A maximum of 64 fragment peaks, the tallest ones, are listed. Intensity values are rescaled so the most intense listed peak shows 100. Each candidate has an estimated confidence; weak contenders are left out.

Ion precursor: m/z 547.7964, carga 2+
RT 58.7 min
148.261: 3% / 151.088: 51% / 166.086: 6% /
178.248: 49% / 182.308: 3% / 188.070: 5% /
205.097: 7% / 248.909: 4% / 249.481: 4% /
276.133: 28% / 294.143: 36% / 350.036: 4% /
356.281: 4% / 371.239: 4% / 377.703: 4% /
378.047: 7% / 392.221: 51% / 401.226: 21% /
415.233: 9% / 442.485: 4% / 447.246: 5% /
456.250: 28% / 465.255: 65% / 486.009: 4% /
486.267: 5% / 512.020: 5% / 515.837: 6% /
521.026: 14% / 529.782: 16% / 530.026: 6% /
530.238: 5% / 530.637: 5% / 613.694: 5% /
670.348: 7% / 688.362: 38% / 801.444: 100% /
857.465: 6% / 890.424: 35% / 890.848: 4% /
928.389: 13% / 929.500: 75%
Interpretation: RTLDTTLQF (confident, 99%)
Mods: none
Formula: C48H79N13O16
Monoisotopic mass: 1093.5768 Da
Error: +1.3 ppm
Intensity explained: 62%
Bonds covered: 5 of 8
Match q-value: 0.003
Observed mass: 1093.578 Da
What each peak is: 166.086 -> y1 | 276.133 -> y2-18 | 294.143 -> y2 | 371.239 -> b3 | 392.221 -> b7-18^2+ | 401.226 -> b7^2+ | 456.250 -> b8-18^2+ | 465.255 -> b8^2+ | 486.267 -> b4 | 670.348 -> b6-18 | 688.362 -> b6 | 801.444 -> b7 | 929.500 -> b8

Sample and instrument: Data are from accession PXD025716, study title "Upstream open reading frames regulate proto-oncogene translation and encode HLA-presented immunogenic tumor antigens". The sample is from Homo sapiens. No protease was used to prepare these peptides. MS/MS fragmentation: CID.